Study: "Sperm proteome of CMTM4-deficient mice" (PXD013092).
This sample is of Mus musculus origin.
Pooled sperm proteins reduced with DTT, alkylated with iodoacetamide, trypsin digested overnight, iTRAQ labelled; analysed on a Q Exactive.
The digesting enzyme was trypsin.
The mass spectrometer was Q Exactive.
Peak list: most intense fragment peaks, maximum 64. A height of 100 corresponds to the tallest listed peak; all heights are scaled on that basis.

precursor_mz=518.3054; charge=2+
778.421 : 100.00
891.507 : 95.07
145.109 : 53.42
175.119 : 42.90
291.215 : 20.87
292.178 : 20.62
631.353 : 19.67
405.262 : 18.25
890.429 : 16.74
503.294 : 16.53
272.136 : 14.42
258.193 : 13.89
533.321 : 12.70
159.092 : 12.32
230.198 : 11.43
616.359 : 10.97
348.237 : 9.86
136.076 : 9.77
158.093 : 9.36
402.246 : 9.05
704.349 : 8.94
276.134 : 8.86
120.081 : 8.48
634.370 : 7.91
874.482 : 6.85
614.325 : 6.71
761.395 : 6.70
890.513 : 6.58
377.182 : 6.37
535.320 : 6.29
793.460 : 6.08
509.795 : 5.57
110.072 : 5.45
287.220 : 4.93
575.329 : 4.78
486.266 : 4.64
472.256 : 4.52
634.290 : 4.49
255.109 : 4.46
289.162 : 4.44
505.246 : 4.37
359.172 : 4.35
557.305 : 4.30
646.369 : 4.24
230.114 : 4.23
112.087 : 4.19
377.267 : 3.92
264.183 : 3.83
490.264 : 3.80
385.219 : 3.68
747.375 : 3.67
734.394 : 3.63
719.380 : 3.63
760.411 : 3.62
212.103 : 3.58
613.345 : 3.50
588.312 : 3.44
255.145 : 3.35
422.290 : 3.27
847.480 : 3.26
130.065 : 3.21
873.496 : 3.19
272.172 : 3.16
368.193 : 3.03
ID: (+144.10)-IFQTLNR (0.99)
Modified residues: an iTRAQ 4-plex tag on the N-terminus; Calculated monoisotopic mass: 1034.5995 Da; Error: -3.1 ppm; Intensity explained: 59%; Backbone bonds with an ion: 6 of 6; Protein match: Ubiquitin-associated domain-containing protein 1 (Ubac1, Q8VDI7); Protein positions: 402-408; Species: Mus musculus; Order not fixed by the main ion series: none
Labelled peaks: y6 at 778.421; whole tag at 145.109; y1 at 175.119; y5 at 631.353; b2 at 405.262; y4 at 503.294; y2-NH3 at 272.136; b1 at 258.193; b3 at 533.321; a1 at 230.198; b4-H2O at 616.359; y1-NH3 at 158.093; y3 at 402.246; internal FQ at 276.134; imm. F at 120.081; b4 at 634.370; y5-NH3 at 614.325; y6-NH3 at 761.395; internal FQT at 377.182; precursor-NH3++ at 509.795; y4-NH3 at 486.266; y2 at 289.162; internal FQT-H2O at 359.172; internal QT at 230.114; imm. R-NH3 at 112.087; a2 at 377.267; internal FQTL at 490.264; y3-NH3 at 385.219; y6-H2O at 760.411; internal QT-H2O at 212.103; y5-H2O at 613.345